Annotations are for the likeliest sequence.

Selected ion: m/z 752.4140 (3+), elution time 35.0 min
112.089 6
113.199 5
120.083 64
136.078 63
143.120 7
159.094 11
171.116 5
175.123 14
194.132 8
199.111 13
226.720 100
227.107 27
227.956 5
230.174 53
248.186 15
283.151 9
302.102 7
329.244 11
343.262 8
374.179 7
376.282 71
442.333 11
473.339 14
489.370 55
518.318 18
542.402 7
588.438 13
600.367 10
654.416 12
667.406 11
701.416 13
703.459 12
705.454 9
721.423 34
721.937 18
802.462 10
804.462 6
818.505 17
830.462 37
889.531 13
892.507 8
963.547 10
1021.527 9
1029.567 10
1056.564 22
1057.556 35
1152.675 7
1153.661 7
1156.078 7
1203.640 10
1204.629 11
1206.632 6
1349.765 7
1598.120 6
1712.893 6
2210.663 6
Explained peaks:
  376.28 y1 +K[+229.1629]
  489.37 y2 +I
  588.44 y3 +V
  703.46 y4 +D
  818.51 y5 +D
  889.53 y6 +A
  343.26 b1 +[+229.1629]-L
  600.37 b3 +QE
  701.42 b4 +T
  830.46 b5 +E
  1056.56 b7 +PE
  1203.64 b8 +F
  802.46 a5
  199.11 internal-EP-28
  227.11 internal-EP
  302.10 internal-ADD
  374.18 internal-PEF
  120.08 Imm-F
  136.08 Imm-Y
  230.17 tag ion
  1204.63 b8 isotope
ID: [+229.1629]-LQETEPEFYADDVIK[+229.1629] 99%
Chemical formula: C97[13C]8H161N19[15N]2O33
Error: +18.9 ppm
Bonds covered: 12 of 14
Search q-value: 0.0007
Measured neutral mass: 2254.220 Da
Residues whose order the peaks leave open: Q2-E3, P6-E7

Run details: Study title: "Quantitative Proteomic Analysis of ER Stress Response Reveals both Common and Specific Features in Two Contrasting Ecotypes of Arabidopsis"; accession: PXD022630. The sample was sourced from Arabidopsis thaliana. Sample details: material: whole seedlings. The protease used was trypsin. Tandem mass spectra were obtained on Q Exactive by means of HCD fragmentation.